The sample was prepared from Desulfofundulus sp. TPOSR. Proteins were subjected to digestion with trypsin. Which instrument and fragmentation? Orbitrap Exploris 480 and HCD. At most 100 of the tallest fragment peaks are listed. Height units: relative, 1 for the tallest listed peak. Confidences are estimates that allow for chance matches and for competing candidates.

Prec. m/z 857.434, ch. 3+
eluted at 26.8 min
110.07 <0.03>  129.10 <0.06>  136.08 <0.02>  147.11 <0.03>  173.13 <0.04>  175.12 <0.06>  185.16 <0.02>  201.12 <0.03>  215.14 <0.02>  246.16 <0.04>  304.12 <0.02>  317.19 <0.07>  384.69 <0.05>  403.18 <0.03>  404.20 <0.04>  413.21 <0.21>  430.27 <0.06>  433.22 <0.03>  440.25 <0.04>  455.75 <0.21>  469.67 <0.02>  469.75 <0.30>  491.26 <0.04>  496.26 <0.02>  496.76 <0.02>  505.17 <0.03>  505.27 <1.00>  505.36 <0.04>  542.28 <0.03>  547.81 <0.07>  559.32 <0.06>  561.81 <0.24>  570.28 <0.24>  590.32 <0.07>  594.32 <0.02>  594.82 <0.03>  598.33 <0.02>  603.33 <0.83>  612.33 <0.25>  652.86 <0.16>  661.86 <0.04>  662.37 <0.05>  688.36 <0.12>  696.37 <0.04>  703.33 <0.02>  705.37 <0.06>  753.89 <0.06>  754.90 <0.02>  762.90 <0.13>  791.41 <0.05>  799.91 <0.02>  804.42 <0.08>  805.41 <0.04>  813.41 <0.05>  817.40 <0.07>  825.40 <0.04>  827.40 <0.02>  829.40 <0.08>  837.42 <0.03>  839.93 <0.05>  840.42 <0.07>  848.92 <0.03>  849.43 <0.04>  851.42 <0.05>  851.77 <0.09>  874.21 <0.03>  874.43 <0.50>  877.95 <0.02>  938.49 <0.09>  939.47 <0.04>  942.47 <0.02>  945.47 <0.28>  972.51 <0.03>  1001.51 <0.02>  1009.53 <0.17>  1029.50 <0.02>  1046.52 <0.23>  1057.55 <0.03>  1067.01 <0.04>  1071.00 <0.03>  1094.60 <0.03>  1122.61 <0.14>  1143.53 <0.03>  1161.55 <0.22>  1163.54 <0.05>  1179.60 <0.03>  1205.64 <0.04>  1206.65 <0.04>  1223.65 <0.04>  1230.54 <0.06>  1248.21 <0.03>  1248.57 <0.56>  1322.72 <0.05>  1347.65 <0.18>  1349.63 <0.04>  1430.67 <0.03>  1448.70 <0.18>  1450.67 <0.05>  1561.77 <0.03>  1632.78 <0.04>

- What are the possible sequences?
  {"RFEHPTGIAITVSDTAGEEEIAAR": "confident"}

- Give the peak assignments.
  505.27 is b_9++, 603.33 is b_11-H2O++, 1248.57 is y_12, 874.43 is y_8, 469.75 is b_8++, 945.47 is y_9, 612.33 is b_11++, 570.28 is b_4, 561.81 is b_10++, 1046.52 is y_10, 1161.55 is y_11, 413.21 is b_7++, 1448.70 is y_14, 1347.65 is y_13, 1009.53 is b_9, 652.86 is b_12-H2O++, 1122.61 is b_10, 762.90 is b_14++, 688.36 is y_6, 938.49 is b_8, 851.77 is precursor-NH3+++, 804.42 is b_15-H2O++, 817.40 is y_7, 317.19 is y_3, 840.42 is b_16-NH3++, 753.89 is b_14-H2O++, 705.37 is b_13++, 430.27 is y_4, 175.12 is y_1, 1230.54 is y_12-H2O, 559.32 is y_5, 813.41 is b_15++, 1322.72 is b_12, 839.93 is b_16-H2O++, 662.37 is b_12++ isotope, 384.69 is b_6++, 851.42 is precursor-H2O+++, 404.20 is b_7-H2O++, 825.40 is b_7, 849.43 is b_16++ isotope, 696.37 is b_13-H2O++, 1206.65 is b_11-NH3, 173.13 is int. TV-CO, 661.86 is b_12++, 246.16 is y_2, 1223.65 is b_11, 1205.64 is b_11-H2O, 1632.78 is y_16, 440.25 is int. PTGIA, 1561.77 is y_15, 110.07 is immonium H, 403.18 is int. TVSD, 1071.00 is b_20++, 848.92 is b_16++, 201.12 is int. TV, 433.22 is b_3, 1430.67 is y_14-H2O, 1143.53 is y_11-H2O, 542.28 is y_5-NH3, 304.12 is int. SDT, 215.14 is int. IT, 496.76 is b_9-NH3++, 1029.50 is y_10-NH3, 496.26 is b_9-H2O++

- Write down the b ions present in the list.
  b3, b4, b6, b7, b8, b9, b10, b11, b12, b13, b14, b15, b16 and b20.